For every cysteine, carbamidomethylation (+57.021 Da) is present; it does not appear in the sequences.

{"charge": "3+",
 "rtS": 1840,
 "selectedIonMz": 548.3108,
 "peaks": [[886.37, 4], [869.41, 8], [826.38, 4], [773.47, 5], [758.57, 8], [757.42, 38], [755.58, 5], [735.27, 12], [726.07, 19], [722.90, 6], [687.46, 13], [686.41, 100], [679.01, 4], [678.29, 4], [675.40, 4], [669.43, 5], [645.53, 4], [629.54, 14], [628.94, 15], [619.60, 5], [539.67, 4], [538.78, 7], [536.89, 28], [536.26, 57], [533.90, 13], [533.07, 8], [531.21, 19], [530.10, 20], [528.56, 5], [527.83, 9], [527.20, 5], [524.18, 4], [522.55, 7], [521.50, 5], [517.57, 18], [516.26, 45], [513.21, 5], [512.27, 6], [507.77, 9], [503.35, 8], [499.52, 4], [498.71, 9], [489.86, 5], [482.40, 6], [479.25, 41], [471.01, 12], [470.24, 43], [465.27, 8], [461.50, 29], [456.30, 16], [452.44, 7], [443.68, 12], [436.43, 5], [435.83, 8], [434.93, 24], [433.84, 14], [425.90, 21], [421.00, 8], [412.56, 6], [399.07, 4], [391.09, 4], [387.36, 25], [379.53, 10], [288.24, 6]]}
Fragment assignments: 288.24 (y2), 516.26 (y4), 686.41 (y6), 757.42 (y7), 773.47 (b8), 886.37 (b9), 443.68 (b9++), 479.25 (b10++), 507.77 (b11++), 628.94 (b13++), 735.27 (b15++), 527.20 (b5-NH3), 434.93 (b9-H2O++), 470.24 (b10-H2O++), 498.71 (b11-H2O++), 726.07 (b15-H2O++), 387.36 (y3 or b8++), 687.46 (y6 isotope), 758.57 (y7 isotope)
Top candidate: QATKDAGTIAGLEVLR
Probability: 0.99
Precursor mass error: +3.4 ppm
Neutral mass: 1641.911 Da

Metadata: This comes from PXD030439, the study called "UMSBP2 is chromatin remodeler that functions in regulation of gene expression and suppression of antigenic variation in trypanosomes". The sample material stems from Trypanosoma brucei. Sample conditions: material: cell lysate; treatment: affinity pull-down with TbUMSBP2 bait; extract: high-salt eluate, SDS-PAGE gel band, tryptic digest. Protease used: trypsin. Note that the data were acquired on LTQ Orbitrap with CID fragmentation. Low-resolution MS/MS; allow 0.5 m/z on fragment masses.